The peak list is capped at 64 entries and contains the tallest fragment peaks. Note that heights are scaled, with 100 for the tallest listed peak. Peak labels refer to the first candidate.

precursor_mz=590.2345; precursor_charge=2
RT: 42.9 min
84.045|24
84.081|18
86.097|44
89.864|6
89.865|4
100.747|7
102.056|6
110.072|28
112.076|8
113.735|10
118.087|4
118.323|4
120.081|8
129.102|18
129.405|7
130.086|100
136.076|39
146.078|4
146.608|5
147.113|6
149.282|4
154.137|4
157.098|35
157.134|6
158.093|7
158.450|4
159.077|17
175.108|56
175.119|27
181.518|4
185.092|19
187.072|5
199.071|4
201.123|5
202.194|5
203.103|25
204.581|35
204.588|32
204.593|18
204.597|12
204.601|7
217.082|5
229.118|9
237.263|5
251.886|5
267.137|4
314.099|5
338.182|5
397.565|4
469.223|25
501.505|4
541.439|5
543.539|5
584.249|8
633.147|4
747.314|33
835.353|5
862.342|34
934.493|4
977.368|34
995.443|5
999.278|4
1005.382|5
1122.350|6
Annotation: 175.119 [y1 +R] | 338.182 [y2 +Y] | 469.223 [y3 +M] | 584.249 [y4 +D] | 747.314 [y5 +Y] | 862.342 [y6 +D] | 977.368 [y7 +D] | 203.103 [b2 +TT] | 158.093 [y1-NH3] | 185.092 [b2-H2O] | 175.108 [a2] | 136.076 [immonium Y]
ID: TTDDYDMYR
Estimated confidence: 99%
PTMs: none | Chemical formula: C49H70N12O20S | Peptide ends: one end was not made by the enzyme | Stretches of unproven order: none

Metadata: Proteins were cut into peptides with trypsin. Instrument used: Q Exactive.